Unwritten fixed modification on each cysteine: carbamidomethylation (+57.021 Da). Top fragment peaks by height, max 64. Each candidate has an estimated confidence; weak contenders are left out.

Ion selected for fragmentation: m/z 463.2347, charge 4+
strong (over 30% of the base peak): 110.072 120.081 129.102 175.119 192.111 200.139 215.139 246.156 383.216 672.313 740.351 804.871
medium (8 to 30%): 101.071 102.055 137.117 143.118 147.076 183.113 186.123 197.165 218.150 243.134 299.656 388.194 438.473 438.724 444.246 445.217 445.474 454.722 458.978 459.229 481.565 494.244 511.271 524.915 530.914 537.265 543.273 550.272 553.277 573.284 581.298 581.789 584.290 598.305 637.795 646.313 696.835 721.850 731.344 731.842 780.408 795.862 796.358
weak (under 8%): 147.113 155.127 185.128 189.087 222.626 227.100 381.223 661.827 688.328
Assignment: KLESTESRSSFSQHAR 0.99
Formula: C76H124N26O28
Calculated monoisotopic mass: 1848.9078 Da
Mass error: +1.0 ppm
Cleavages seen: 12 of 15
Species: Homo sapiens
Precursor neutral mass: 1848.910 Da
Residues whose order the peaks leave open: K1-L2, R8-S10
Annotated peaks: Imm-Q at 101.071, Imm-E at 102.055, Imm-H at 110.072, Imm-F at 120.081, y1 at 175.119, int(ST) at 189.087, y3^2 at 192.111, int(LE-28) at 215.139, int(LE) at 243.134, y2 at 246.156, y5^2 at 299.656, y3 at 383.216, b7^2 at 388.194, parent-17^4 at 458.978, parent-17^4 isotope at 459.229, y4-17 at 494.244, y4 at 511.271, b10^2 at 553.277, y10^2 at 581.789, y5 at 598.305, y11-17^2 at 637.795, y11^2 at 646.313, y12-17^2 at 688.328, y12^2 at 696.835, y13-18^2 at 731.344, y13-17^2 at 731.842, y13^2 at 740.351, y14-18^2 at 795.862, y14-17^2 at 796.358, y14^2 at 804.871

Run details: The sample material stems from Homo sapiens. The sample: material: FFPE prostate tissue; extract: whole cell protein extract; method: super-SILAC spike-in, SAX fractionation, Q Exactive. Proteins were proteolysed with trypsin. Dissociation method: HCD.